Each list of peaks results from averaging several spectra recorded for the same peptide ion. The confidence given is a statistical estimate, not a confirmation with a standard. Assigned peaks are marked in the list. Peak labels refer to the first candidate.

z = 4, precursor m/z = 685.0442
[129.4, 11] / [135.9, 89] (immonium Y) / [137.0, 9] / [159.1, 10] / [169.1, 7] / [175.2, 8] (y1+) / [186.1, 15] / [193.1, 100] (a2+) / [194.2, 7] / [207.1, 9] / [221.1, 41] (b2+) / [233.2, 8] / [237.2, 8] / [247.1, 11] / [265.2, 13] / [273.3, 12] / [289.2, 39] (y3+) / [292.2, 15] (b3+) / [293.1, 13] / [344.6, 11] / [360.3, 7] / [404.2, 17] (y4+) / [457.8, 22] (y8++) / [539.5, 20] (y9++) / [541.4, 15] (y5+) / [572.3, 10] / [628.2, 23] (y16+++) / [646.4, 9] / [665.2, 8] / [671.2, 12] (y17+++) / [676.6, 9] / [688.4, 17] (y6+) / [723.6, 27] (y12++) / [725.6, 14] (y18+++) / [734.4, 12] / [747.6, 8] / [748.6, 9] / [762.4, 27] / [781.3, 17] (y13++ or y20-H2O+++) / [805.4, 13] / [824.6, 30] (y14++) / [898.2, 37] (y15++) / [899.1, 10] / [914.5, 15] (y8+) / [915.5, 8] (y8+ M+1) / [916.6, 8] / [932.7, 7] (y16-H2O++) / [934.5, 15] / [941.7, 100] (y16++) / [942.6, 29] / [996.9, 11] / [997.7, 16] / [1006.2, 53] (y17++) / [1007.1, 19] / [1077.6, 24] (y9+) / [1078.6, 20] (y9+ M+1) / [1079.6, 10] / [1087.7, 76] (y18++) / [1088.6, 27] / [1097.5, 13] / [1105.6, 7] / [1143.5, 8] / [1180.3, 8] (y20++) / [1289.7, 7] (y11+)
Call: GYASGQYESFSDRPDYPEFHDGGR
ID confidence: near certain
Mods: none
Molecular formula: C120H161N33O42
Matched intensity: 67%
Bonds covered: 17 of 23

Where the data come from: Source organism: Zea mays. The spectra were recorded with HCD fragmentation. Expect fragment mass errors of up to 0.5 m/z.